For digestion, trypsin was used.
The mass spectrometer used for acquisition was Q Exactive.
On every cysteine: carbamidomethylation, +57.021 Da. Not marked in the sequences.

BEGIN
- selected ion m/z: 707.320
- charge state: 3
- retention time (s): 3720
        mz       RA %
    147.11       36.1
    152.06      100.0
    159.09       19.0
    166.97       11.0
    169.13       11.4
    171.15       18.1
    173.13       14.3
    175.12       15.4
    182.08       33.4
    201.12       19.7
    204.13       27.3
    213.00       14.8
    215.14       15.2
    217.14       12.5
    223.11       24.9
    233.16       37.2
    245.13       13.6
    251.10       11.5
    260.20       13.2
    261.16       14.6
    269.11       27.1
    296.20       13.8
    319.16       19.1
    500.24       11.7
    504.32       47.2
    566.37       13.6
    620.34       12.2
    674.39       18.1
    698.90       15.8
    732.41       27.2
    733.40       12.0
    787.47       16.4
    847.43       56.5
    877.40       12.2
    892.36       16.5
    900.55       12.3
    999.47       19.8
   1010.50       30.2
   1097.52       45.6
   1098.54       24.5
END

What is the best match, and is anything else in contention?
FLGSNDEEMSYDNNPFIK (fairly confident, 90%)

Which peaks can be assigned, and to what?
147.11 → y1
260.20 → y2
204.13 → y3^2+
504.32 → y4
732.41 → y6
847.43 → y7
1010.50 → y8
1097.52 → y9
261.16 → b2
892.36 → b8
233.16 → a2

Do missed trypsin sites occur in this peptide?
No missed sites.

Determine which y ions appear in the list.
y1, y2, y3, y4, y6, y7, y8 and y9.

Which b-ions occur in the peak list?
b2 and b8.

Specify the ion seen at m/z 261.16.
The signal at m/z 261.16 is annotated b2: the first 2 residues (FL), charge 1+.